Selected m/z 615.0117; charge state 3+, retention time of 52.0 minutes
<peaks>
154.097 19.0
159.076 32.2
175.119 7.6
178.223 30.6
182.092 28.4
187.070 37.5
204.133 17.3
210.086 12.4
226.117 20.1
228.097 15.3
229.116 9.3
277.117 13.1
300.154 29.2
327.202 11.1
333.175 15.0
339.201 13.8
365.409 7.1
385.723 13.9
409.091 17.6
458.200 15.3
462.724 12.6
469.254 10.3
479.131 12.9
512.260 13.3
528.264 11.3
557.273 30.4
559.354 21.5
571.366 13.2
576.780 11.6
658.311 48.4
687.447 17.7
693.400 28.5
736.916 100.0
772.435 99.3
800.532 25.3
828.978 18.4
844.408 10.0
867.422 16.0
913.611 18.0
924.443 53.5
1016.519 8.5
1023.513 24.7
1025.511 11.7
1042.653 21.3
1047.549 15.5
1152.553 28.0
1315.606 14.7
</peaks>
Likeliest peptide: GELASEDVEILKLSALR [0.99]
Modifications: none; Chemical formula: C80H139N21O28; Error: +1.9 ppm; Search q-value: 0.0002; Observed mass: 1842.013 Da
Ions assigned: 159.076 a2, 175.119 y1, 187.070 b2, 229.116 internal VE, 300.154 b3, 559.354 y5, 571.366 y10^2, 687.447 y6, 693.400 y12^2, 736.916 y13^2, 772.435 y14^2, 800.532 y7, 828.978 y15^2, 913.611 y8, 1042.653 y9

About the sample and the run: This one is from Mycolicibacterium smegmatis. The sample: material: cells; genotype: CarD-FLAG; treatment: anhydrotetracycline induction; dose: 1 ng/mL anhydrotetracycline; time: stationary phase (24 h); medium: Middlebrook 7H9 with 0.2% glycerol and 0.05% Tween 80; extract: anti-FLAG immunoprecipitation eluate. The protease here was trypsin. Fragment spectra were generated by HCD and measured on Orbitrap Fusion Lumos.